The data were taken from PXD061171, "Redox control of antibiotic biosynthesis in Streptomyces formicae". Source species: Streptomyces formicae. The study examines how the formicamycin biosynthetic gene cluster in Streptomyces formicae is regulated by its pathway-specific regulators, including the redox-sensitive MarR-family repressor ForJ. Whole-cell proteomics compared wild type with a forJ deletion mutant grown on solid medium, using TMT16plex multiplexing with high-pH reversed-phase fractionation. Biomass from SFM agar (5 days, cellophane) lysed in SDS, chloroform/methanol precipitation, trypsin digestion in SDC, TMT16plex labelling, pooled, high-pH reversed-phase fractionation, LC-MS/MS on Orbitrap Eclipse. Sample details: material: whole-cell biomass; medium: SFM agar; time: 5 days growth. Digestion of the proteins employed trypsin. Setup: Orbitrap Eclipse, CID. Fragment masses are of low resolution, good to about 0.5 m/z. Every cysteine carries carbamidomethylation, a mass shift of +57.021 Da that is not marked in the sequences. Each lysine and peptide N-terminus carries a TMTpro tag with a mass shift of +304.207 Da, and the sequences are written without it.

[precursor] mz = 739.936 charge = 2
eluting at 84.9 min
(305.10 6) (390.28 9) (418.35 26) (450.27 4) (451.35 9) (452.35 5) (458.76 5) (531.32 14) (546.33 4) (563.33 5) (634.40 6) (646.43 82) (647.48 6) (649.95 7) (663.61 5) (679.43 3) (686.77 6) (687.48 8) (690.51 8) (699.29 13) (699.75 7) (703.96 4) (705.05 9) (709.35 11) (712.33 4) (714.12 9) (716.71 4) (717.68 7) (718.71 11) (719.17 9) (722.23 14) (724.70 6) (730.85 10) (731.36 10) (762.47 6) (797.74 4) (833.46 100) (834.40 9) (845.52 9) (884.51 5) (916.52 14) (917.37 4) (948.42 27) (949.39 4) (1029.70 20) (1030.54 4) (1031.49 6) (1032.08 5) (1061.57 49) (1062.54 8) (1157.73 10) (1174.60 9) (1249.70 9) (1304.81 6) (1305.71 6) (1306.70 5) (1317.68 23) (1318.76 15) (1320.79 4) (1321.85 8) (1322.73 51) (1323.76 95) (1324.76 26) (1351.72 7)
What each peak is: 833.46 [y7]; 646.43 [b3]; 1061.57 [y9]; 948.42 [y8]; 418.35 [b1]; 1029.70 [b7]; 916.52 [b6]; 531.32 [b2 or y9++]; 699.29 [b4-H2O]; 1157.73 [b8]; 730.85 [precursor-H2O++]; 845.52 [b5]; 834.40 [y7 iso1]; 390.28 [a1]; 1062.54 [y9 iso1]; 647.48 [b3 iso1]; 1304.81 [b9]; 634.40 [y5]; 1305.71 [b9 iso1]; 762.47 [y6]; 305.10 [y2-NH3]; 563.33 [y4]; 546.33 [y4-NH3]; 450.27 [y3]; 1030.54 [b7 iso1]; 949.39 [y8 iso1]; 917.37 [b6 iso1]
Candidate peptides:
- LLDAQALQFR - firm
Mods: only the fixed ones
Elemental formula: C61[13C]7H112N16[15N]2O18
Theoretical neutral mass: 1477.8578 Da
Bonds covered: 9 of 9
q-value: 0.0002
From protein: Branched-chain acyl-CoA dehydrogenase (KY5_7615, A0A291QME5)
Location: 278-287